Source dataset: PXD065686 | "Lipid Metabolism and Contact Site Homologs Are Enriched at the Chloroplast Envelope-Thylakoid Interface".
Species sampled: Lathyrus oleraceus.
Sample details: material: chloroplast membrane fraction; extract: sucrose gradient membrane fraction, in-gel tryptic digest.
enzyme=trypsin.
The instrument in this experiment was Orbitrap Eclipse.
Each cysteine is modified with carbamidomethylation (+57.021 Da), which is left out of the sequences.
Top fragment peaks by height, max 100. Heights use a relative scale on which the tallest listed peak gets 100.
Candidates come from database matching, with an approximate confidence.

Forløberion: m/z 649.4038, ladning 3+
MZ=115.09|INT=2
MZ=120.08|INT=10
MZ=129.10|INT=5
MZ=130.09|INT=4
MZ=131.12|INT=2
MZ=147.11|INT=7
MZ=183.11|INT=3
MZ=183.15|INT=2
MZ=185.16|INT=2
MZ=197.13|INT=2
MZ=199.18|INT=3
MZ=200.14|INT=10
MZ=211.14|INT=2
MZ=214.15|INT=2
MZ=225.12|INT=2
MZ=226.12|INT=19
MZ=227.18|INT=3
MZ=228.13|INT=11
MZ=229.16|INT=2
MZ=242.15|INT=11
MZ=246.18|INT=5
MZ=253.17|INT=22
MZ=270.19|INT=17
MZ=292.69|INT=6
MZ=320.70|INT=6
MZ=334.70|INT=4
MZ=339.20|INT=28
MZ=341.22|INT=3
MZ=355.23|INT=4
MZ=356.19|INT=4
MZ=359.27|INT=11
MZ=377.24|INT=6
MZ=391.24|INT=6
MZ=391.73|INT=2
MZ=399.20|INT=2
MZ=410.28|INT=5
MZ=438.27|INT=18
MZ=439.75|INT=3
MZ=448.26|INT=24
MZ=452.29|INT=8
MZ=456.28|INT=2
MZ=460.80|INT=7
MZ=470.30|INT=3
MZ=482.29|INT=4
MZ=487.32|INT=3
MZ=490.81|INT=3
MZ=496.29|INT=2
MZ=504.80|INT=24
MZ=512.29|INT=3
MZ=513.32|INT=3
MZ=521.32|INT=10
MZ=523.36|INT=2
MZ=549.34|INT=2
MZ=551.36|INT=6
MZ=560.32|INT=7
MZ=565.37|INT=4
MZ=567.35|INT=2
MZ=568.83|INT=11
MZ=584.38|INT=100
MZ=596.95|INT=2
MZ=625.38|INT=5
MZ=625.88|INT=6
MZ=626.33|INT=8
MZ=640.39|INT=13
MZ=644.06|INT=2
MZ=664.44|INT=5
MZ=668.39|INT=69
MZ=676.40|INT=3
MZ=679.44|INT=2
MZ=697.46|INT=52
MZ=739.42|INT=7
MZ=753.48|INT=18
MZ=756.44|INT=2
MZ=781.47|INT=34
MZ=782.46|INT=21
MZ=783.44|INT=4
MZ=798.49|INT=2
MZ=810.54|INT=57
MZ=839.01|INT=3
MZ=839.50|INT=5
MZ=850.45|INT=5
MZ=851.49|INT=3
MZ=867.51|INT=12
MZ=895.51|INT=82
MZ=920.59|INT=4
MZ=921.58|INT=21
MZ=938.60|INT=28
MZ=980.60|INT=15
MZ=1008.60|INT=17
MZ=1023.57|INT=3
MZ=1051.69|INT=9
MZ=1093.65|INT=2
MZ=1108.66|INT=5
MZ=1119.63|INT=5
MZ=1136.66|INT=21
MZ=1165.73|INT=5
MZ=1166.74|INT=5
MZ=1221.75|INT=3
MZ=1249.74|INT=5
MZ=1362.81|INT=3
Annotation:
147.11,y1 +K
246.18,y2 +V
359.27,y3 +L
487.32,y4 +Q
584.38,y5 +P
292.69,y5²⁺
697.46,y6 +L
810.54,y7 +I
938.60,y8 +Q
1051.69,y9 +L
1165.73,y10 +N
839.01,y15²⁺
270.19,b2 +IR
521.32,b5 +PPG
668.39,b6 +F
334.70,b6²⁺
781.47,b7 +I
391.24,b7²⁺
895.51,b8 +N
448.26,b8²⁺
1008.60,b9 +L
504.80,b9²⁺
1136.66,b10 +Q
568.83,b10²⁺
1249.74,b11 +I
625.38,b11²⁺
1362.81,b12 +L
129.10,y1-H2O
130.09,y1-NH3
229.16,y2-NH3
470.30,y4-NH3
567.35,y5-NH3
921.58,y8-NH3
253.17,b2-NH3
439.75,b8-NH3²⁺
496.29,b9-NH3²⁺
1119.63,b10-NH3
560.32,b10-NH3²⁺
640.39,a6
753.48,a7
980.60,a9
1108.66,a10
1221.75,a11
183.15,internal-LP-CO
199.18,internal-IL-CO
200.14,internal-IN-CO
211.14,internal-LP
214.15,internal-LQ-CO
226.12,internal-PQ
227.18,internal-IL
228.13,internal-IN
242.15,internal-LQ
339.20,internal-LPQ
341.22,internal-INL
355.23,internal-LQI
356.19,internal-NLQ
399.20,internal-PPGF
438.27,internal-PQLV
452.29,internal-QILP
626.33,internal-PPGFIN
120.08,imm(F)
625.88,b11²⁺+i
1166.74,y10+i
Peptide: IRPPGFINLQILPQLVK
Posterior probability: 99%
Modified residues: none; Chemical formula: C93H156N24O21; Precursor mass error: +1.0 ppm; Intensity explained: 86%; Cleavages seen: 13 of 16; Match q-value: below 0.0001; Protein: NAD(P)H-quinone oxidoreductase subunit H, chloroplastic (ndhH, A0A0F6NFX6); Residues: 354-370; Species: Pisum sativum; Measured neutral mass: 1945.190 Da; Residues the ladder does not order: I1-R2, P3-G5